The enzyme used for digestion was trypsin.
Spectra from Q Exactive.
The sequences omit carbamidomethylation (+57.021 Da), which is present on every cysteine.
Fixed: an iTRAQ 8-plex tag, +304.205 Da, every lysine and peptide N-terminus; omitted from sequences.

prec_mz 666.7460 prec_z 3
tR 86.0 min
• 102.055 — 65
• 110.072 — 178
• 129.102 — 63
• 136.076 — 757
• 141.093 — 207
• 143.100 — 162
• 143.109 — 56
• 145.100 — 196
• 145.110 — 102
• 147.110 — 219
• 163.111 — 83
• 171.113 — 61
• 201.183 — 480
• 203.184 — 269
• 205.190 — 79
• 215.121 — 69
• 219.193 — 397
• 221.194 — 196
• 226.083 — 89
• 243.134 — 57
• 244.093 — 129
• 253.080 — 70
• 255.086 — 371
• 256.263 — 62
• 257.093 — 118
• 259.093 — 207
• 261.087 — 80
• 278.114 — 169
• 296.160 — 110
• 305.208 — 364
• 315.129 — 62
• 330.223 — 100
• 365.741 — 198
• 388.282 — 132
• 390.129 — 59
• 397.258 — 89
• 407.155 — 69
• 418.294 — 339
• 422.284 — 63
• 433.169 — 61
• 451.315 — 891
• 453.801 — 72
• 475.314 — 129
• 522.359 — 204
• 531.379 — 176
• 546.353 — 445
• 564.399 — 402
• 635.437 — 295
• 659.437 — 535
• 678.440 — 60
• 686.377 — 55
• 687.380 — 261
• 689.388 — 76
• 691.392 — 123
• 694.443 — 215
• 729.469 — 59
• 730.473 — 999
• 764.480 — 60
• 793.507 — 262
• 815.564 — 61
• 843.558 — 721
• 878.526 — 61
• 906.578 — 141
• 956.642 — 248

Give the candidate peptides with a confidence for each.
LLYVLEADAAIAK
Conf.: probable

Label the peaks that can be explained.
451.315: y1, 522.359: y2, 635.437: y3, 418.294: b1, 531.379: b2, 694.443: b3, 793.507: b4, 102.055: immonium E, 136.076: immonium Y

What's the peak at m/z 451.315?
The m/z 451.315 peak is y1, meaning the last residue (K), charge 1+.

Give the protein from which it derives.
Periplakin (PPL, O60437), residues 81 to 93.